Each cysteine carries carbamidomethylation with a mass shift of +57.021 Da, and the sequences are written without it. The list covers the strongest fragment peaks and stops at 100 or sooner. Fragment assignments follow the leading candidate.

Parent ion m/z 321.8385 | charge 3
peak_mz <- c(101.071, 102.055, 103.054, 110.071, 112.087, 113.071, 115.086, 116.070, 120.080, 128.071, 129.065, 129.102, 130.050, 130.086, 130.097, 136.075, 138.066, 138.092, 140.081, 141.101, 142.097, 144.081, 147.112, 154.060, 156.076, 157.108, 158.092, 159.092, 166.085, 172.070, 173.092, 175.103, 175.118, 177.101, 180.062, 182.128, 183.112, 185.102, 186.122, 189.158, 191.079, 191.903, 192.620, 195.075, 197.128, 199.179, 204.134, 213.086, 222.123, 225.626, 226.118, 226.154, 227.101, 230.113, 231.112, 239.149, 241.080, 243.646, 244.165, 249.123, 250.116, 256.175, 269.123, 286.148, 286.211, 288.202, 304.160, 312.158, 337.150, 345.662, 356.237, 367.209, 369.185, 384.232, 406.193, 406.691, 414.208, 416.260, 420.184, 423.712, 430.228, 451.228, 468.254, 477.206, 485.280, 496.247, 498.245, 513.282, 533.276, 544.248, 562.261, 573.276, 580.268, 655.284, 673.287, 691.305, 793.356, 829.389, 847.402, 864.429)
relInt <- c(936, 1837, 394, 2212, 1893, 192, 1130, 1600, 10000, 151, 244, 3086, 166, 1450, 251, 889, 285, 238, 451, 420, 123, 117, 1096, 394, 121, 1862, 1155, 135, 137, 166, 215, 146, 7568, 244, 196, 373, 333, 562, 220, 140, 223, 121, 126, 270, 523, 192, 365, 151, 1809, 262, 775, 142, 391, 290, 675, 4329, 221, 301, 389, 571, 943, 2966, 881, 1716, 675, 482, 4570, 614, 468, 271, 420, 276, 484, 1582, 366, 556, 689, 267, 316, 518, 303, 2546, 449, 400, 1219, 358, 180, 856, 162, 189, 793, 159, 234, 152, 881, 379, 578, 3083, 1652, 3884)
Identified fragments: y(1) 175.118; y(2) 304.160; y(3) 451.228; y(3)²⁺ 226.118; y(4) 580.268; y(6) 864.429; b(2) 256.175; b(3) 384.232; b(3)²⁺ 192.620; b(4) 513.282; y(1)-H2O 157.108; y(1)-NH3 158.092; y(2)-H2O 286.148; y(4)-H2O 562.261; y(5)-NH3 691.305; y(5)-H2O²⁺ 345.662; y(6)-NH3 847.402; y(6)-H2O²⁺ 423.712; b(2)-NH3 239.149; b(2)-NH3²⁺ 120.080; b(3)-NH3 367.209; b(4)-NH3 496.247; a(3) 356.237; a(4) 485.280; RQE internal 414.208; imm. Q 101.071; imm. E 102.055; imm. R-NH3 112.087
Best candidate: VRQEFER 99%
Calculated mass: 962.4934 Da
Explained intensity: 60%
Bond coverage: 6 of 6
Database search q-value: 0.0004
Order not fixed by the main ion series: none

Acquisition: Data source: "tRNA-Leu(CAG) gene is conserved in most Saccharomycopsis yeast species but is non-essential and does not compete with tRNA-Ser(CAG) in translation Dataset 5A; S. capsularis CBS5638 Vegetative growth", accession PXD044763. Organism: Saccharomycopsis capsularis. Conditions of this sample: strain: CBS5638; material: cells; time: 3 days (vegetative growth); medium: YPD agar. Proteins were digested with trypsin. Instrument used: Q Exactive. Processing: isotope clusters collapsed and converted to charge 1; other peaks left as measured.